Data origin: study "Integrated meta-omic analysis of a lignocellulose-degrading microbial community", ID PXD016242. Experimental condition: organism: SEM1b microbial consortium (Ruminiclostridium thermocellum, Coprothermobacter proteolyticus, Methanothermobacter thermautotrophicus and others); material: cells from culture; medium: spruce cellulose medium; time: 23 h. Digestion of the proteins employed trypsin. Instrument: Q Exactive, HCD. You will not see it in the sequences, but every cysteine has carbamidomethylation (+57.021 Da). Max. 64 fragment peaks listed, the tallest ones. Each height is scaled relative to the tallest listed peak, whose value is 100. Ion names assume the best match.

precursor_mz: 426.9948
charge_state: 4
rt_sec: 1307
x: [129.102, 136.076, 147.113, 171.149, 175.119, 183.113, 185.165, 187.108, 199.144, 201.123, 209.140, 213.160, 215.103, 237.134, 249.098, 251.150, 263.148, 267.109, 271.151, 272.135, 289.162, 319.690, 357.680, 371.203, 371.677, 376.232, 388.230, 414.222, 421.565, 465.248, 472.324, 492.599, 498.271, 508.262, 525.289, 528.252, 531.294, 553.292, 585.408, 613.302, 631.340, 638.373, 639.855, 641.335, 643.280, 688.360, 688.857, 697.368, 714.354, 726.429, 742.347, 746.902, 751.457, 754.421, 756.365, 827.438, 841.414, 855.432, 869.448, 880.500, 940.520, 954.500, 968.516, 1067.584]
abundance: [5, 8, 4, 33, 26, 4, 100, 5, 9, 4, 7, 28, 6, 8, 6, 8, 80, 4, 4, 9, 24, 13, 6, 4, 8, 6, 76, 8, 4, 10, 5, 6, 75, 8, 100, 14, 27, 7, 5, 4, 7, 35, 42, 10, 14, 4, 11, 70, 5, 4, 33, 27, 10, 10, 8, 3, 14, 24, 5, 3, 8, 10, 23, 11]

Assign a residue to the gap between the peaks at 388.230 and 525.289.
It works out to 137.059, which fits histidine (H) (residue mass 137.059).

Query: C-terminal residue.
Arginine, R.

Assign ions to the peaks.
175.119 = y1+ +R, 289.162 = y2+ +N, 388.230 = y3+ +V, 525.289 = y4+ +H, 263.148 = y4++, 638.373 = y5+ +L, 319.690 = y5++, 751.457 = y6+ +L, 376.232 = y6++, 880.500 = y7+ +E, 639.855 = y10++ +NRQ, 697.368 = y11++ +D, 465.248 = y11+++, 746.902 = y12++ +V, 498.271 = y12+++, 531.294 = y13+++ +V, 213.160 = b2+ +IV, 954.500 = b8+, 1067.584 = b9+ +L, 271.151 = y2-H2O+, 272.135 = y2-NH3+, 371.203 = y3-NH3+, 508.262 = y4-NH3+, 631.340 = y10-NH3++, 688.360 = y11-H2O++, 688.857 = y11-NH3++, 185.165 = a2+, 171.149 = int VV-CO, 187.108 = int VD-CO, 199.144 = int VV, 209.140 = int HV-CO, 215.103 = int VD, 237.134 = int HV, 251.150 = int LH, 528.252 = int NRQE

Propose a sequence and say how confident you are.
IVVDNRQELLHVNR - very strong, 99%

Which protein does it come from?
Diaminopimelate decarboxylase (lysA, A3DD89, Acetivibrio thermocellus), residues 129 to 142.

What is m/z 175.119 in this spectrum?
The signal at m/z 175.119 is annotated y1+: the last residue (R), charge 1+.

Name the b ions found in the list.
b2, b8 and b9.